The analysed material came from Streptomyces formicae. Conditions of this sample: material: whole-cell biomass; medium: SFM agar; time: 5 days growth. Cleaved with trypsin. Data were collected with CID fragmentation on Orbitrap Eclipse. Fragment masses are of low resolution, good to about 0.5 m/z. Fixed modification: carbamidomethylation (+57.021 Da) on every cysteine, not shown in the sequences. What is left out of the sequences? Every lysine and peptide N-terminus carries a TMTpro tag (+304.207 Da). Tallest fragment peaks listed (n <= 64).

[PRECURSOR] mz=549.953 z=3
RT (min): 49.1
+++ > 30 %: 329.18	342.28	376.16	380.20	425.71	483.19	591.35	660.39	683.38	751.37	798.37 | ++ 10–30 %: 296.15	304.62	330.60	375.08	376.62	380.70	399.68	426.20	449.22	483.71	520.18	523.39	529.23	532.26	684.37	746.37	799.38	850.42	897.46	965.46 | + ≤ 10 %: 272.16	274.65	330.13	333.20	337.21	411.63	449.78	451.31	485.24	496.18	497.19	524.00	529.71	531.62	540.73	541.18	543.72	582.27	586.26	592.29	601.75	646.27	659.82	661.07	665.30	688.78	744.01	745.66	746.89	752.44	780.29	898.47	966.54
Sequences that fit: {"GSAACVDPTGVGPR": "99%"}
Modifications: only the fixed ones
Molecular formula: C62[13C]7H115N19[15N]2O23S
Protein match: Glyoxalase-like domain-containing protein (KY5_7490c, A0A291QLR6)
Protein positions: 54-67
Protein's organism: Streptomyces formicae
Precursor neutral mass: 1646.837 Da
Order not fixed by the main ion series: G1-A4, G10-V11, P13-R14
Peaks accounted for:
m/z 683.38: y(7)
m/z 425.71: b(6)²⁺
m/z 798.37: y(8)
m/z 660.39: b(11)²⁺
m/z 376.16: b(5)²⁺
m/z 342.28: y(7)²⁺
m/z 483.19: b(7)²⁺
m/z 751.37: b(5)
m/z 591.35: b(4)
m/z 329.18: y(3)
m/z 684.37: y(7) iso1
m/z 449.22: b(2) or y(9)²⁺
m/z 799.38: y(8) iso1
m/z 520.18: b(3) or y(10)-H2O²⁺
m/z 897.46: y(9)
m/z 965.46: b(7)
m/z 399.68: y(8)²⁺
m/z 850.42: b(6)
m/z 529.23: y(10)²⁺
m/z 296.15: b(4)²⁺
m/z 532.26: b(8)²⁺
m/z 485.24: y(5)
m/z 601.75: b(10)-H2O²⁺
m/z 898.47: y(9) iso1
m/z 688.78: b(12)²⁺
m/z 582.27: b(9)²⁺
m/z 592.29: b(4) iso1
m/z 586.26: y(6)
m/z 966.54: b(7) iso1
m/z 272.16: y(2)
m/z 752.44: b(5) iso1